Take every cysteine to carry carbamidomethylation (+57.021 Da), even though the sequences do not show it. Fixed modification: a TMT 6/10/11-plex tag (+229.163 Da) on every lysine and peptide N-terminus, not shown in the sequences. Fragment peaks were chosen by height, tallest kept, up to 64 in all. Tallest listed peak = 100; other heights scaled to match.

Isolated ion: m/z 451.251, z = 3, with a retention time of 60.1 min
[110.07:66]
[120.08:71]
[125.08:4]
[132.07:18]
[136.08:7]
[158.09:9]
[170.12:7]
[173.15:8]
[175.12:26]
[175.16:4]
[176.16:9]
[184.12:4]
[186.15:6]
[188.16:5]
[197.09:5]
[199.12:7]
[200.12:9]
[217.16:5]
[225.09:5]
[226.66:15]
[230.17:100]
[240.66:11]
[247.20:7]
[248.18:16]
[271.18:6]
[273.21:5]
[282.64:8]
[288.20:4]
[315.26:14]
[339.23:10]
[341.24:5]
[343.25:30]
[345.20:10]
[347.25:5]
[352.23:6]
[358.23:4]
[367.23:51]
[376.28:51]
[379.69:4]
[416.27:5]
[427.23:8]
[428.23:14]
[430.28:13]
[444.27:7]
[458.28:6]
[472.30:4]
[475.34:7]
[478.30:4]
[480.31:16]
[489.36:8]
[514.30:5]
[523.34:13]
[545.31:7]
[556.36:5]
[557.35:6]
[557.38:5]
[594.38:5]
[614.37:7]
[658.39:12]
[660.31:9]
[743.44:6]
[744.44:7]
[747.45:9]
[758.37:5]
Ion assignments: imm H 110.07, imm F 120.08, b1 2+ 184.12, intact tag 230.17, a1 339.23, b1 367.23, y1 376.28, b4 2+ 379.69, b2 514.30, y2 523.34, y3 594.38, b4 758.37
Proposed peptide: HFEDAFK
Estimated confidence: 99%
Calculated mass: 1350.7338 Da
Matched intensity: 46%
Cleavages seen: 5 of 6
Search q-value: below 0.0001
Organism: Mus musculus
Precursor neutral mass: 1350.731 Da
Residues the ladder does not order: E3-D4

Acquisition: In terms of species, the sample is from Mus musculus. Experimental condition: strain: C57BL/6J background; material: hippocampus; time: postnatal day 20; extract: total proteome (phospho-enrichment flow-through), high-pH reversed-phase fraction; tmt mix: 5 control and 5 Ndr1/2 double knockout hippocampi; fraction: high-pH fraction 4. The protease used was trypsin. Mass spectrometer: Orbitrap Eclipse. Fragmentation method: HCD.